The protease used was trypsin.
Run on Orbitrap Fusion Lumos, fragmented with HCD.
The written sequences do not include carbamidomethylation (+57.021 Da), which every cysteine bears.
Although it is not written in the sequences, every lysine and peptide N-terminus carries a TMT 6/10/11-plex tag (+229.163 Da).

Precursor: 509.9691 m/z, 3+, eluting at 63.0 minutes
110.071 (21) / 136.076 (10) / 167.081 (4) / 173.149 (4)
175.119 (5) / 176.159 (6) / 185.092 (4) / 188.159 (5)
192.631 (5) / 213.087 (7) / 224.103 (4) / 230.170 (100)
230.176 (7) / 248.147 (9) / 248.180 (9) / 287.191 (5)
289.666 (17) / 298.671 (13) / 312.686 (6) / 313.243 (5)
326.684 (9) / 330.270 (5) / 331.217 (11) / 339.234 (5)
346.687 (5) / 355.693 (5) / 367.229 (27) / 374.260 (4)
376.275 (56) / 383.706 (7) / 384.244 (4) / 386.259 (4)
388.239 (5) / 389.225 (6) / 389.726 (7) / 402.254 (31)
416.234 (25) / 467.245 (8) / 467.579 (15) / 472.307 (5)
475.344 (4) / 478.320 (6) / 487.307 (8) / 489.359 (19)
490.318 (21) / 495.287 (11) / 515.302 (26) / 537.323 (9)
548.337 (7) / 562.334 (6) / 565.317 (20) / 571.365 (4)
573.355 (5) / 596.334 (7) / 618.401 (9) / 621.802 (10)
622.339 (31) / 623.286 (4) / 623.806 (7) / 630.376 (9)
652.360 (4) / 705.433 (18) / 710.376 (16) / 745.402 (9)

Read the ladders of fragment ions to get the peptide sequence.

Precursor neutral mass is 1526.885 Da (m/z 509.9691, charge state 3+).

Starting from water plus a proton (19.018), the y series reads from the C-terminus:
y1 376.275: +357.257 = K(+229.16)
y2 489.359: +113.084 = L/I
y3 618.401: +129.042 = E
y4 705.433: +87.032 = S
MH+ exceeds the last y ion by 822.46, corresponding to a stretch of undetermined residues

From a start of one proton (1.007), the b ions read from the N-terminal end:
b1 367.229: +366.222 = H with the terminal +229.16
b2 495.287: +128.058 = Q
b3 596.334: +101.047 = T
b4 710.376: +114.042 = N

b 710.376 plus y 705.433 differs from the neutral mass plus two protons by 113.09 = L/I

Answer: the peptide is HQTNISELK, with calculated mass 1526.882 Da. The steps do not tell L from I, so the letters chosen there are not shown by the ladders.

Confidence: confident
Peak labels: 110.071 -> imm. H, 230.170 -> tag ion, 248.147 -> b2^2, 289.666 -> b3-18^2, 298.671 -> b3^2, 339.234 -> a1, 346.687 -> b4-18^2, 355.693 -> b4^2, 367.229 -> b1, 376.275 -> y1, 489.359 -> y2, 495.287 -> b2, 596.334 -> b3, 618.401 -> y3, 705.433 -> y4, 710.376 -> b4